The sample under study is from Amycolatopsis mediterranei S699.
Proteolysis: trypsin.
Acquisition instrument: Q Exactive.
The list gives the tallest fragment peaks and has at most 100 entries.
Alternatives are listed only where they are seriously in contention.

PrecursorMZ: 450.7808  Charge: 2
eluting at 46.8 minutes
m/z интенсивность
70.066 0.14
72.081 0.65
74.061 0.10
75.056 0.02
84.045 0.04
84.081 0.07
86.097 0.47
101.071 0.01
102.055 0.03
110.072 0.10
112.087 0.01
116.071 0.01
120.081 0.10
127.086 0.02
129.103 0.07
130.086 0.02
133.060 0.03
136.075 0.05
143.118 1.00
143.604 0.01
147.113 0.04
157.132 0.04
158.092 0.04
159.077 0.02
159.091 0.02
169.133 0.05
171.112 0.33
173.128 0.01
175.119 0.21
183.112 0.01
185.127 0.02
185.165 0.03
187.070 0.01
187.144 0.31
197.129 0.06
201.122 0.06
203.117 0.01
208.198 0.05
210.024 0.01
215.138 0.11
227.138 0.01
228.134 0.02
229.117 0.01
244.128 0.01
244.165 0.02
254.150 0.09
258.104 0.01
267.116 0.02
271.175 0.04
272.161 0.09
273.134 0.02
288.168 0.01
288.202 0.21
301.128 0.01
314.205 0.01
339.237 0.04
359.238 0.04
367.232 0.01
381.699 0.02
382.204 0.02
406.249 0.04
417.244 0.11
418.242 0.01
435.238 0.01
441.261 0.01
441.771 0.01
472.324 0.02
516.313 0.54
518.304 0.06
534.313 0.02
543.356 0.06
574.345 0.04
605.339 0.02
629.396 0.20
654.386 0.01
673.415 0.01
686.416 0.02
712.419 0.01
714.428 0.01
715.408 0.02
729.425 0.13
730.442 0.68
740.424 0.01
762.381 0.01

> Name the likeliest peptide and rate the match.
AVTIVELR
Posterior probability: 99%

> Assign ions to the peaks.
72.08  imm. V
74.06  imm. T
84.05  imm. E-H2O
86.10  imm. L/I
102.06  imm. E
112.09  imm. R-NH3
143.12  a2
158.09  y1-NH3
171.11  b2
173.13  VT-CO internal
175.12  y1
183.11  VT-H2O internal
187.14  TI-CO internal
197.13  TI-H2O internal
201.12  VT internal
215.14  TI internal
229.12  VE internal
244.17  a3
254.15  b3-H2O
271.18  y2-NH3
272.16  b3
288.20  y2
314.21  VTI internal
367.23  b4-H2O
417.24  y3
441.77  p-H2O^2
516.31  y4
629.40  y5
730.44  y6